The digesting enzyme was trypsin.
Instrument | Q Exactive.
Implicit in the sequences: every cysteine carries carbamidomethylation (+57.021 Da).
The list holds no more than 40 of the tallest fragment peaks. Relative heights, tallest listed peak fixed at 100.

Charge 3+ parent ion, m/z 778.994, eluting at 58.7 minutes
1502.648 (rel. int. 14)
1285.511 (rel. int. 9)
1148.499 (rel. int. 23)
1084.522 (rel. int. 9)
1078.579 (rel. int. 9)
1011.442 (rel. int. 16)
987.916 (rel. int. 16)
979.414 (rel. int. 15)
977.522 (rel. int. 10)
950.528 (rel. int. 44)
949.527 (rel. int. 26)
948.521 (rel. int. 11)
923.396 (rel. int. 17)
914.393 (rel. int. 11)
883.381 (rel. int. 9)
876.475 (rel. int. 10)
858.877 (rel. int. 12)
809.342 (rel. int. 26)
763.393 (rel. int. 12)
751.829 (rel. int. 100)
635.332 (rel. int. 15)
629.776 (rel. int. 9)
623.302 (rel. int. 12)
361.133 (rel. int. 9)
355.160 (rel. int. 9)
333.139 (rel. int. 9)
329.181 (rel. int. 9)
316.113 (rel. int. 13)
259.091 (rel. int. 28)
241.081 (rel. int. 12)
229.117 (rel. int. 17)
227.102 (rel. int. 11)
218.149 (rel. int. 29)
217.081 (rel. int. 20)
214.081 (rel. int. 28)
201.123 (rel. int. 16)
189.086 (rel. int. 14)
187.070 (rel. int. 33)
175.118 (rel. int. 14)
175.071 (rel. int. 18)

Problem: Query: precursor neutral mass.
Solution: Subtract 1.00728 from the m/z and multiply the result by 3: 2333.960 Da.

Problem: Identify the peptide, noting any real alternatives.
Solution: SSGEEEVDPEQHQEMFEEAK
Posterior probability: 0.99

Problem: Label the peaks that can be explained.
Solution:
218.149 → y2
623.302 → y5
883.381 → y7
1011.442 → y8
1148.499 → y9
1502.648 → y12
751.829 → y12²⁺
809.342 → y13²⁺
858.877 → y14²⁺
923.396 → y15²⁺
987.916 → y16²⁺
175.071 → b2
361.133 → b4
201.123 → y2-NH3
329.181 → y3-H2O
629.776 → y10-H2O²⁺
914.393 → y15-H2O²⁺
214.081 → b3-H2O
333.139 → a4
187.070 → GE internal
227.102 → PE internal
229.117 → EV internal
241.081 → EE-H2O internal
259.091 → EE internal
316.113 → GEE internal
355.160 → PEQ internal
Likely also present: SEFDTTLQGTAASTK, 2+, precursor 778.88. Ions: b2 217.081, y7 635.332, y8 763.393, y9 876.475, y10 977.522